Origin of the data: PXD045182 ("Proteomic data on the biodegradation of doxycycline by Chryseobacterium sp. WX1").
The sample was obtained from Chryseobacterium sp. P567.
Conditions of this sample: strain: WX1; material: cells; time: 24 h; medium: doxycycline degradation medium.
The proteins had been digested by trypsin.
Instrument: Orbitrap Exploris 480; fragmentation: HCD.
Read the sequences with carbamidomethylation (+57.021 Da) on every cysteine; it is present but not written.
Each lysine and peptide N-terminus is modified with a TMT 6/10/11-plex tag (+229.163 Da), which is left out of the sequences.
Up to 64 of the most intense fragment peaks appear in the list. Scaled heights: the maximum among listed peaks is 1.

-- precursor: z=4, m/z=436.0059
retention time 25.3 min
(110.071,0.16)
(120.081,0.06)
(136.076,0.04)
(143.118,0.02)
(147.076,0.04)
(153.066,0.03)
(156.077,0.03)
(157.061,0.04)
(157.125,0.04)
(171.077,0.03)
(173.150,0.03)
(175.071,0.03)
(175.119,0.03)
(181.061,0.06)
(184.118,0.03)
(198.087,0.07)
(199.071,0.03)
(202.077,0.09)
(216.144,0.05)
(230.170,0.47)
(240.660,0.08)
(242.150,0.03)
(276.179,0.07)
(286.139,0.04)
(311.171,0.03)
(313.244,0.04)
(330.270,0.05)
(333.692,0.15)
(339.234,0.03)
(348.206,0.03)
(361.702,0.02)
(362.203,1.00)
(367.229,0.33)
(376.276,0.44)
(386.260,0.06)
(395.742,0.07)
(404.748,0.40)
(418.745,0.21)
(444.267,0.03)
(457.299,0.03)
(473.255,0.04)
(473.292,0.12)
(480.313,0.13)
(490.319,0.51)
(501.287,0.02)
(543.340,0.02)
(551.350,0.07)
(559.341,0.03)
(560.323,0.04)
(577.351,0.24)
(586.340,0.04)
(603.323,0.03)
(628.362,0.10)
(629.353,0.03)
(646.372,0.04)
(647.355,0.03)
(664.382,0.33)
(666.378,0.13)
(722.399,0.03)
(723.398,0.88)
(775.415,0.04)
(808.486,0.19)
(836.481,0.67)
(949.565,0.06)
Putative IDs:
1) HLADGLIQSSNK | 99%
Molecular formula: C70[13C]8H131N19[15N]2O23
Precursor error: +0.5 ppm
Bonds covered: 11 of 11
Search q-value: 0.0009
Measured neutral mass: 1739.994 Da
Specificity: one end was not made by the enzyme
Residues whose order the peaks leave open: none
Assignments: y1 376.276; y2 490.319; y3 577.351; y4 664.382; b1 367.229; b1^2 184.118; b2 480.313; b2^2 240.660; b3 551.350; b3^2 276.179; b4 666.378; b4^2 333.692; b5 723.398; b5^2 362.203; b6 836.481; b6^2 418.745; b7 949.565; y2-NH3 473.292; y3-H2O 559.341; y3-NH3 560.323; y4-H2O 646.372; y4-NH3 647.355; y5-NH3 775.415; a1 339.234; a6 808.486; internal SS-CO 147.076; internal SS-H2O 157.061; internal SS 175.071; internal IQ 242.150; internal DGL 286.139; H immonium 110.071; whole tag 230.170